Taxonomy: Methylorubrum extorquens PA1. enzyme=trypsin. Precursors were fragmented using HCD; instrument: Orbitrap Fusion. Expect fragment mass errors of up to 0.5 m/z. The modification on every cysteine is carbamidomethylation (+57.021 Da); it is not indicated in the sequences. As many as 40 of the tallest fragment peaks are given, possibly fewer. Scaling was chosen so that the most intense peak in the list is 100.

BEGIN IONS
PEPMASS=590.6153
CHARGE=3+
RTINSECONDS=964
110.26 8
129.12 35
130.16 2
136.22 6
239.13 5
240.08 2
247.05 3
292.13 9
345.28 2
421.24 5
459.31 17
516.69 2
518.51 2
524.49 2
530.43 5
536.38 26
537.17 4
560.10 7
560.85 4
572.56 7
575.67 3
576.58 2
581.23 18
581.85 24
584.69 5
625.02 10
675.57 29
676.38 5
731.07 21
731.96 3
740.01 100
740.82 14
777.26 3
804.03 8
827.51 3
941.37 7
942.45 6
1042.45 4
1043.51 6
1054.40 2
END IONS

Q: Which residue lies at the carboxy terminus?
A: R (arginine).

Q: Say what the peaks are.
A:
345.28 y3
459.31 y8(2+)
516.69 y9(2+)
625.02 y11(2+)
675.57 y12(2+)
740.01 y13(2+)
804.03 y14(2+)
536.38 y14(3+)
292.13 b2
421.24 b3
731.07 y13-H2O(2+)

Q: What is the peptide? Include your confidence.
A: YKETESDASREEIGR
Estimated probability: 99%

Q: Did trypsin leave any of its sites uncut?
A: Count: 2. Location: after K2 and R10.

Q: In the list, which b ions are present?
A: b2 and b3.

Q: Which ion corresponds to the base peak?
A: The ion y13(2+) gives the peak at m/z 740.01; it corresponds to the last 13 residues (ETESDASREEIGR), charge 2+.